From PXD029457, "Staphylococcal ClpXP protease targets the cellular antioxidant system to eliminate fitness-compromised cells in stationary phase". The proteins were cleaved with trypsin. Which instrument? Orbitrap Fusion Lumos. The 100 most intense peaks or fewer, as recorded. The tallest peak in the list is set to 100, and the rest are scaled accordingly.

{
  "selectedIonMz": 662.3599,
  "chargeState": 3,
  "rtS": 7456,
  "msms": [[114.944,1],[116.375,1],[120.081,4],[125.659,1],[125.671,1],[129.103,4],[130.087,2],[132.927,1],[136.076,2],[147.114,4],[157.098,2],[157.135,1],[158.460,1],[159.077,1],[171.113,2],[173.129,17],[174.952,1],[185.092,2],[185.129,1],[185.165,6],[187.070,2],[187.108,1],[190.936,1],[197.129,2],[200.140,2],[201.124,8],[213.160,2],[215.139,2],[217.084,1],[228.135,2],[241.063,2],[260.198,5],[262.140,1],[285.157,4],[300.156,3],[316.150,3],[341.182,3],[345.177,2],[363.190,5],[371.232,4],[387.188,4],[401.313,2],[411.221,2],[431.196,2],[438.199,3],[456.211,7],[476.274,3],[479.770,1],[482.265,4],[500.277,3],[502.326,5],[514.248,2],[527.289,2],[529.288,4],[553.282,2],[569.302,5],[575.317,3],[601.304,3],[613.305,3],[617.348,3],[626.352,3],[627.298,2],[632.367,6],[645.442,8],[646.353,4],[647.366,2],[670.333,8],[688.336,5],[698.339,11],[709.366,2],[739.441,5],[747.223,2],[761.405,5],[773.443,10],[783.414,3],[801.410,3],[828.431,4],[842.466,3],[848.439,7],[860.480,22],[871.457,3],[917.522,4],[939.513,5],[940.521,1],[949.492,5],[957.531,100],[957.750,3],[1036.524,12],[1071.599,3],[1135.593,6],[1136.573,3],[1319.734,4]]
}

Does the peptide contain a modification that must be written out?
Modifications to report: none.

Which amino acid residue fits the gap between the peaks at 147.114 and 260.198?
Between the peaks lies a gap of 113.084, matching leucine or isoleucine (L/I), for which the residue mass is 113.084.

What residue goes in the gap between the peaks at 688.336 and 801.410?
They sit 113.074 apart, and that matches leucine or isoleucine (L/I) (residue mass 113.084).

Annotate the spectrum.
147.114  y_1
260.198  y_2
502.326  y_4
617.348  y_5
773.443  y_7
860.480  y_8
957.531  y_9
201.124  b_2
316.150  b_3
387.188  b_4
500.277  b_5
688.336  b_7
801.410  b_8
129.103  y_1-H2O
130.087  y_1-NH3
371.232  y_3-H2O
842.466  y_8-H2O
939.513  y_9-H2O
527.289  y_10-NH3++
482.265  b_5-H2O
613.305  b_6-H2O
670.333  b_7-H2O
783.414  b_8-H2O
173.129  a_2
157.098  int(GV)
157.135  int(AL-CO)
159.077  int(DA-CO)
171.113  int(GL)
185.092  int(PS)
185.129  int(AL)
187.070  int(DA)
200.140  int(LN-CO)
228.135  int(LN)
285.157  int(GLN)
300.156  int(DAL)
341.182  int(PSGV)
431.196  int(DALM)
456.211  int(PSGVD)
940.521  y_9-H2O 13C

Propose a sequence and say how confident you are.
TVDALMGLNLPSGVDIEIK, confident, 99%

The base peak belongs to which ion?
m/z 957.531, ion y_9, the last 9 residues (PSGVDIEIK), charge 1+.

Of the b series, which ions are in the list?
b2, b3, b4, b5, b7 and b8.

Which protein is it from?
Small ribosomal subunit protein uS10 (rpsJ, Q931G5), residues 83 to 101.